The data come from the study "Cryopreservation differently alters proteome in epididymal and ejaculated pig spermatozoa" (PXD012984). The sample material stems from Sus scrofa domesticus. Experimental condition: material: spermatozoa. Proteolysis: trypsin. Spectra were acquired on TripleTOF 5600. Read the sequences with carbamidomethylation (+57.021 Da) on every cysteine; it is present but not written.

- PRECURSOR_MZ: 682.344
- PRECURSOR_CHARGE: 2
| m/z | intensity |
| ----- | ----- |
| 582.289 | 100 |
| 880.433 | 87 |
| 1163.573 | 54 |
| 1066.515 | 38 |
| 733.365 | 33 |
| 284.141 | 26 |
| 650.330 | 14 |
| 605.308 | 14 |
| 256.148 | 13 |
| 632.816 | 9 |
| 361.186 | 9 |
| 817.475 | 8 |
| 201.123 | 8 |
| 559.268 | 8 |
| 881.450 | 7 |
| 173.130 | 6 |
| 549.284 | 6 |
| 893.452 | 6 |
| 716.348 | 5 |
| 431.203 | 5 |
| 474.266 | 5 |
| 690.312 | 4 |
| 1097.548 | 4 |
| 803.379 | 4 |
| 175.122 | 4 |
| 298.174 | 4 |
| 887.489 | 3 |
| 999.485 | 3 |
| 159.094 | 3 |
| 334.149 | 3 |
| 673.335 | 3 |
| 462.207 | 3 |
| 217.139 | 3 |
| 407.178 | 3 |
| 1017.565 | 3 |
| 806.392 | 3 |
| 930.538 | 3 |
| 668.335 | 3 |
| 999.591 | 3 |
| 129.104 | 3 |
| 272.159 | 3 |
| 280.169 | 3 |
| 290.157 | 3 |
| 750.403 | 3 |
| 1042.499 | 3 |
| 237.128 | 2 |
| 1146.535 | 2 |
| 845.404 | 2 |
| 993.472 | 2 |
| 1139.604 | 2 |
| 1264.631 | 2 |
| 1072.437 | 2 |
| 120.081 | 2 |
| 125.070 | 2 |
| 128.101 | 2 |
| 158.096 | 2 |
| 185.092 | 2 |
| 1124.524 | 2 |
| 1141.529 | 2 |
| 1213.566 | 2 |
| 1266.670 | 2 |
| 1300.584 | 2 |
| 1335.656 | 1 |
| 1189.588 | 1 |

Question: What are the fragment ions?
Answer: 120.081 imm. F, 159.094 imm. W, 173.130 a2, 175.122 y1, 201.123 b2, 280.169 b3-H2O, 284.141 internal PW, 298.174 b3, 361.186 y3, 407.178 internal FQM, 474.266 y4, 559.268 internal PWFQ, 582.289 y9^2, 605.308 y5, 632.816 y10^2, 673.335 precursor-H2O^2, 690.312 internal PWFQM, 716.348 y6-NH3, 733.365 y6, 880.433 y7, 1066.515 y8, 1146.535 y9-NH3, 1163.573 y9, 1189.588 b10, 1264.631 y10

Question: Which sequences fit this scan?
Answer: VTPWFQMIADR (99%)